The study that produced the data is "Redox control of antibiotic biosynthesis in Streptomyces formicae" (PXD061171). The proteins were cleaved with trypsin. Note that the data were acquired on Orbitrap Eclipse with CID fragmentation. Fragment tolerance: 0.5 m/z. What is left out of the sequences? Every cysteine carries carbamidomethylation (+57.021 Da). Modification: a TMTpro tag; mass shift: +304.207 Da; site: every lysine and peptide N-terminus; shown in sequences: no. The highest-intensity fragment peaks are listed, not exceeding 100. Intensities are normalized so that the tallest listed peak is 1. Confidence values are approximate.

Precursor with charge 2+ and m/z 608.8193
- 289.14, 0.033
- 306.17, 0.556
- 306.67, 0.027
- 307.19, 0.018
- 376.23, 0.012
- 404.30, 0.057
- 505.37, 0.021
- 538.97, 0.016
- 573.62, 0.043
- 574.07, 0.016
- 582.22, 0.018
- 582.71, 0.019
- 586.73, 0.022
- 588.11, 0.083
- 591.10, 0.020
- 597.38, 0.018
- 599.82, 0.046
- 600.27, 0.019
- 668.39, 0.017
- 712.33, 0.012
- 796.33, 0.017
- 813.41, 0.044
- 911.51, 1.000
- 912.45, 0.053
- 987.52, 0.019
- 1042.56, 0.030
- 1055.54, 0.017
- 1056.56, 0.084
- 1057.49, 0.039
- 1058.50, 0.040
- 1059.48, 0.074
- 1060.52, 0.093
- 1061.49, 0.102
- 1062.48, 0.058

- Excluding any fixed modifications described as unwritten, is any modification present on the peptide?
  None.

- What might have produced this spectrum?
  VTYQDMR
P(correct): 0.99
Other candidates: none found

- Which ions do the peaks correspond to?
  289.14 is y2-NH3; 306.17 is y2; 404.30 is b1; 505.37 is b2; 599.82 is parent-H2O(2+); 668.39 is b3; 813.41 is y6; 911.51 is b5; 912.45 is b5 M+1; 1042.56 is b6

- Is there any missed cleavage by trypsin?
  It has none.